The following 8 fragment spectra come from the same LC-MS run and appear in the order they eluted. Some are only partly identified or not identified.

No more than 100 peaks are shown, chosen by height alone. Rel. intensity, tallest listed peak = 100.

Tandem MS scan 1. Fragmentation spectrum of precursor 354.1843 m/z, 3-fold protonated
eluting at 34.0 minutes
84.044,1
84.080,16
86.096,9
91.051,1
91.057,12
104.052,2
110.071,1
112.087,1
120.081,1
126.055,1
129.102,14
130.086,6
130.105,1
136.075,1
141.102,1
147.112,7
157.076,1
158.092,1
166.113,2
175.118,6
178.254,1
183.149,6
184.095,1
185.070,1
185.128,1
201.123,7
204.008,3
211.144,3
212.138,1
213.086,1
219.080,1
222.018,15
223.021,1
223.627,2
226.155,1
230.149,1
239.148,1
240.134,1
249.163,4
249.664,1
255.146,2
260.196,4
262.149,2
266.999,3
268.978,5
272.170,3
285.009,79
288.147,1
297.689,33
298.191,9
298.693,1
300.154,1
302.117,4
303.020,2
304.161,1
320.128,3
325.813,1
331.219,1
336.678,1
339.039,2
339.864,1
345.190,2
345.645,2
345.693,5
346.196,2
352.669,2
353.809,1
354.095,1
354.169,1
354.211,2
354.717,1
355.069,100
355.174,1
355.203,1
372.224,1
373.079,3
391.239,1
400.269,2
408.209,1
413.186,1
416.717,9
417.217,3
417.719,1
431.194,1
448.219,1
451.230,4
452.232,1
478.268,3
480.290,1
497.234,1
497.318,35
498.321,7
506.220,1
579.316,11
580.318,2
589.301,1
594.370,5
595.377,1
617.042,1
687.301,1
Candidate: DIKEEDRR (confidence 70%)
Labelled peaks: 84.080 is imm. K-NH3 | 416.717 is y(6)^2+ | 86.096 is imm. L/I | 201.123 is a(2) | 175.118 is y(1) | 417.217 is y(6)^2+ 13C | 166.113 is y(2)^2+ | 223.627 is y(3)^2+ | 112.087 is imm. R-NH3 | 331.219 is y(2) | 687.301 is y(5)-NH3 | 417.719 is y(6)^2+ 13C2 | 158.092 is y(1)-NH3 | 288.147 is y(4)^2+ | 84.044 is imm. E-H2O

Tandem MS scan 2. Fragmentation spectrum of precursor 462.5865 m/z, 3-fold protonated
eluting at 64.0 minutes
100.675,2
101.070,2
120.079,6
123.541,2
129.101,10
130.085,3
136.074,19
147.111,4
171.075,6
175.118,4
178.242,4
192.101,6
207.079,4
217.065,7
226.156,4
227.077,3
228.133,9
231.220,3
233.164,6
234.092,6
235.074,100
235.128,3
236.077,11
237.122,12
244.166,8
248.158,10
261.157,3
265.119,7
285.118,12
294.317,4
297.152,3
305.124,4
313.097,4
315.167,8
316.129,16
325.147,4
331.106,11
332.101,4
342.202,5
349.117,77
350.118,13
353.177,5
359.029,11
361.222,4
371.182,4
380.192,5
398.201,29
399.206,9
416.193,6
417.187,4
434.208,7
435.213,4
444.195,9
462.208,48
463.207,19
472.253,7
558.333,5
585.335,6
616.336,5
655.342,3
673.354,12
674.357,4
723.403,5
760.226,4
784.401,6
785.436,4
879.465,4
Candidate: not identified

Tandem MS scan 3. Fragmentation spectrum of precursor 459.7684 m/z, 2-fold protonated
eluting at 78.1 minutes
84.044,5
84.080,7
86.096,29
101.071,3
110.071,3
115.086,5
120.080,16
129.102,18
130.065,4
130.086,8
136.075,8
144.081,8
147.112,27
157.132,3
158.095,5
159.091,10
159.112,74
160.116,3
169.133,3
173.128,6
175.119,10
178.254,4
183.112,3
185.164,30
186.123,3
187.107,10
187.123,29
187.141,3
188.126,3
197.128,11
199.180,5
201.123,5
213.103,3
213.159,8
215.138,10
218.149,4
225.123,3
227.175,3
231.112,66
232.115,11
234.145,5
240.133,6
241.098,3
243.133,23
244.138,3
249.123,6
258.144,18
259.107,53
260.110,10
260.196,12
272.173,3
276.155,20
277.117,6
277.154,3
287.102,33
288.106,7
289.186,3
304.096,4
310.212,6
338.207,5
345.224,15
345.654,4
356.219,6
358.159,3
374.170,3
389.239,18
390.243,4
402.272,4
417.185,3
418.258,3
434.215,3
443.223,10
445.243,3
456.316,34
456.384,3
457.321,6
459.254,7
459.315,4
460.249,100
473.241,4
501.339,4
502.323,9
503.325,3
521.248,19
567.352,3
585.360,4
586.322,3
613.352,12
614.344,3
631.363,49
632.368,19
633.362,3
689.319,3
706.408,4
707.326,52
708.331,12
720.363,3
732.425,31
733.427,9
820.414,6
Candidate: SVFEPVIK (confidence 70%)
Labelled peaks: 159.112 is a(2) | 456.316 is y(4) | 732.425 is y(6) | 86.096 is imm. L/I | 147.112 is y(1) | 129.102 is y(1)-H2O | 120.080 is imm. F | 260.196 is y(2) | 187.107 is b(2) | 733.427 is y(6) 13C | 130.086 is y(1)-NH3 | 84.080 is imm. K-NH3 | 310.212 is int. PVI | 457.321 is y(4) 13C | 84.044 is imm. E-H2O | 473.241 is int. VFEP | 585.360 is y(5) | 567.352 is y(5)-H2O | 160.116 is a(2) 13C | 374.170 is int. FEP

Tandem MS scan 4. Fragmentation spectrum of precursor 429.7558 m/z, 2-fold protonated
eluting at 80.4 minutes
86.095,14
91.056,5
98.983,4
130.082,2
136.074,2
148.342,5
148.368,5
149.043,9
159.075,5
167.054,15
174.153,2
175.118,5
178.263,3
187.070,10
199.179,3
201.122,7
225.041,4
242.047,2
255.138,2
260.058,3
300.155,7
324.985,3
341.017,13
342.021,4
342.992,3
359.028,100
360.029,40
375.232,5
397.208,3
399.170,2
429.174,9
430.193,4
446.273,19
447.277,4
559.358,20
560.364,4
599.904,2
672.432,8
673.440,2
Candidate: DALLASIR (confidence 85%)
Labelled peaks: 559.358 is y(5) | 446.273 is y(4) | 86.095 is imm. L/I | 187.070 is b(2) | 672.432 is y(6) | 300.155 is b(3) | 175.118 is y(1) | 375.232 is y(3) | 159.075 is a(2) | 560.364 is y(5) 13C | 447.277 is y(4) 13C | 673.440 is y(6) 13C

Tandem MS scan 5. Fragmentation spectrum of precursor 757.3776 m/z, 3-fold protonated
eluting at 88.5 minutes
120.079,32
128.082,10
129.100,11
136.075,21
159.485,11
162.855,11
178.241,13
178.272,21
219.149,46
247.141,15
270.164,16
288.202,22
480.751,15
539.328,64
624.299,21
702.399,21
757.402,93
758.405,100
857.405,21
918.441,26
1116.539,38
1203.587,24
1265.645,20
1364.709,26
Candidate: no confident match

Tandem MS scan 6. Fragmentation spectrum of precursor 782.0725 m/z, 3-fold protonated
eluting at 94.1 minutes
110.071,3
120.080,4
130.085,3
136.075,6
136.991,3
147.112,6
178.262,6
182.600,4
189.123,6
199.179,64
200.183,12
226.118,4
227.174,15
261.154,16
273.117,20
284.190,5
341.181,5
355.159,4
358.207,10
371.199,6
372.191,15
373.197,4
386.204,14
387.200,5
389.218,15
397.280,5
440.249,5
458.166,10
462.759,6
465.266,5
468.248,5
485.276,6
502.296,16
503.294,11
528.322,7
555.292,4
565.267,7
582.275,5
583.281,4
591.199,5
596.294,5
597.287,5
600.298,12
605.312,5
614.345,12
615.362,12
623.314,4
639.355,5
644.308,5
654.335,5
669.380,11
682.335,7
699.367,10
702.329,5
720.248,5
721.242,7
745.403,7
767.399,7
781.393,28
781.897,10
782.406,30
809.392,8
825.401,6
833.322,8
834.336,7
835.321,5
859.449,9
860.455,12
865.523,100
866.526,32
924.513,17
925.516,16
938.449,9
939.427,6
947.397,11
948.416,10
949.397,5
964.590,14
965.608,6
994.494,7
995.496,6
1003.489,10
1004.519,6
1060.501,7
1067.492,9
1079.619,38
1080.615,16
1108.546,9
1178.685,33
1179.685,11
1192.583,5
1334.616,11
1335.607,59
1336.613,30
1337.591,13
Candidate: no peptide assigned

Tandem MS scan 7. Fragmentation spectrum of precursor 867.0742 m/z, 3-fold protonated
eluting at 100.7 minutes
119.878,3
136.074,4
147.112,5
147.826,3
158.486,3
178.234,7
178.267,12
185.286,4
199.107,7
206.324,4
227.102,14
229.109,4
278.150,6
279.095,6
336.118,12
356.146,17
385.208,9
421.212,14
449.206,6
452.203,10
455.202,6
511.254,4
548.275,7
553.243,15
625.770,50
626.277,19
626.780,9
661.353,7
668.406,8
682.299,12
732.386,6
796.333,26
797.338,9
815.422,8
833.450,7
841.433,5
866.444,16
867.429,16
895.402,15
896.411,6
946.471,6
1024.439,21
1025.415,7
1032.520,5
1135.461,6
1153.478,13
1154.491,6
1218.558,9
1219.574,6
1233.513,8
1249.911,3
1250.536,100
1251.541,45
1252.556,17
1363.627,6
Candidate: YDGIVLATMGAGSLPEEVNETC[+71.0371]MK (confidence 90%)
Labelled peaks: 1250.536 is y(10) | 625.770 is y(10)^2+ | 1251.541 is y(10) 13C | 796.333 is y(6) | 1024.439 is y(8) | 626.277 is y(10)^2+ 13C | 356.146 is int. PEE | 553.243 is y(4) | 895.402 is y(7) | 227.102 is int. PE | 1153.478 is y(9) | 682.299 is y(5) | 336.118 is b(3) | 452.203 is y(3) | 626.780 is y(10)^2+ 13C2 | 797.338 is y(6) 13C | 1218.558 is y(23)^2+ | 385.208 is int. DGIV | 1233.513 is y(10)-NH3 | 815.422 is b(8)-H2O | 661.353 is b(6) | 199.107 is int. PE-CO | 548.275 is b(5) | 833.450 is b(8) | 279.095 is b(2) | 1363.627 is y(11) | 1154.491 is y(9) 13C | 946.471 is b(9)-H2O | 732.386 is b(7) | 1135.461 is y(9)-H2O | 449.206 is b(4) | 896.411 is y(7) 13C | 278.150 is y(2) | 147.112 is y(1) | 136.074 is imm. Y

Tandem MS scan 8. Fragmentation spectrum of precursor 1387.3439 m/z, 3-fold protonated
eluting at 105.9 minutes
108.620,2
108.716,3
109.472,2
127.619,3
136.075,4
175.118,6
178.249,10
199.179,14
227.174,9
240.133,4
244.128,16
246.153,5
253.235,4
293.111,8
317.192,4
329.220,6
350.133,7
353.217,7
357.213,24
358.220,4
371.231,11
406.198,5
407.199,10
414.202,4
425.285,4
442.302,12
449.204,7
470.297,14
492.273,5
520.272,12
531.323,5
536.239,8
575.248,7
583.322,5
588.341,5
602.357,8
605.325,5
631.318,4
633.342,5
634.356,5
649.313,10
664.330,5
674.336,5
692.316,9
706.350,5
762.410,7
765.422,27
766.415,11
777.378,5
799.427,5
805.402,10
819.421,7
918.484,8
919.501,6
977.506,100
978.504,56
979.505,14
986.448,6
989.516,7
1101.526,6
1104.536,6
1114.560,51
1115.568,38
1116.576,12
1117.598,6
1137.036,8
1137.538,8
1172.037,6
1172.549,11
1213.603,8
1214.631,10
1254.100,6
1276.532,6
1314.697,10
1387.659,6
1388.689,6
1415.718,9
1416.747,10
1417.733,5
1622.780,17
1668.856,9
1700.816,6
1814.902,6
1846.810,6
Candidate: IISGVYEGVTTIELDNLAAETC[+71.0371]AYM[+15.9949]TTVHPDYATLAAR (confidence 90%)
Labelled peaks: 977.506 is y(9) | 978.504 is y(9) 13C | 1114.560 is y(10) | 1115.568 is y(10) 13C | 765.422 is y(7) | 357.213 is int. ISGV | 244.128 is int. SGV | 979.505 is y(9) 13C2 | 199.179 is a(2) | 470.297 is b(5) | 442.302 is a(5) | 1116.576 is y(10) 13C2 | 371.231 is b(4) | 1314.697 is y(12) | 1415.718 is y(13) | 227.174 is b(2) | 918.484 is b(9) | 602.357 is y(6) | 293.111 is int. YE | 353.217 is b(4)-H2O | 819.421 is b(8) | 762.410 is b(7) | 350.133 is int. YEG | 449.204 is int. GVYE | 1172.037 is y(21)^2+ | 175.118 is y(1) | 246.153 is y(2) | 531.323 is y(5) | 136.075 is imm. Y | 317.192 is y(3)

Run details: Recorded for this sample: organism: Saccharomyces cerevisiae. Protein cleavage by trypsin. MS2 fragmentation method: HCD.